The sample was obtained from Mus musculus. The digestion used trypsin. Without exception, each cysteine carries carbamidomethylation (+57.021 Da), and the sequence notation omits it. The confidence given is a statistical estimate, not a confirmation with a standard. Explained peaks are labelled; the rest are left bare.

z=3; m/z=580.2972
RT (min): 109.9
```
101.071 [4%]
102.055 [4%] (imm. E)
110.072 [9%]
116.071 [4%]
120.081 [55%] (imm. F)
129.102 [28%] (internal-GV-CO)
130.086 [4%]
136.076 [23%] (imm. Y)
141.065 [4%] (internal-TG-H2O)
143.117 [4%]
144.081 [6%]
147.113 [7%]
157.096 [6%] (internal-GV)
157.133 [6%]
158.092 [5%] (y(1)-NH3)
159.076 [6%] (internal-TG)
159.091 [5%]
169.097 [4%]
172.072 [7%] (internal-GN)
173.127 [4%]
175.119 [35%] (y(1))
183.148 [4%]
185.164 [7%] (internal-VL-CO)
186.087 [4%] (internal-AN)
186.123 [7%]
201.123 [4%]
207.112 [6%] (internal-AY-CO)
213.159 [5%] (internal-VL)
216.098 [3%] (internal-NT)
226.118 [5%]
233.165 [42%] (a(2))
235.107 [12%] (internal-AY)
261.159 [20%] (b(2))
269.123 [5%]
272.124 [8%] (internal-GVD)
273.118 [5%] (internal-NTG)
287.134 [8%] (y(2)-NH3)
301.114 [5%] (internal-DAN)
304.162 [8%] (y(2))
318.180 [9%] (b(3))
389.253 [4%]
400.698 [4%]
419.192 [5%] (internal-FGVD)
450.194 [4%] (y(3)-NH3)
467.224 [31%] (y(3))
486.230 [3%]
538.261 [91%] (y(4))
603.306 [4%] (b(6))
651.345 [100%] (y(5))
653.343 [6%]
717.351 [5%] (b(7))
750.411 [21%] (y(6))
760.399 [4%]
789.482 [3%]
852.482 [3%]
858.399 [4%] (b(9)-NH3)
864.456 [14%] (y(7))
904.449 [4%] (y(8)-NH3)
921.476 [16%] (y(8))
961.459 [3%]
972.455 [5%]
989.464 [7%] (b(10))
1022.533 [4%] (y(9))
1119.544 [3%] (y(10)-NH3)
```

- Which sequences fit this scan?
  1. IFGVDANTGNVLAYER | 99%

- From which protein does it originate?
  Cadherin-5 (Cdh5, P55284), residues 90 to 105.

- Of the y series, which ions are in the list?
  y1, y2, y3, y4, y5, y6, y7, y8 and y9.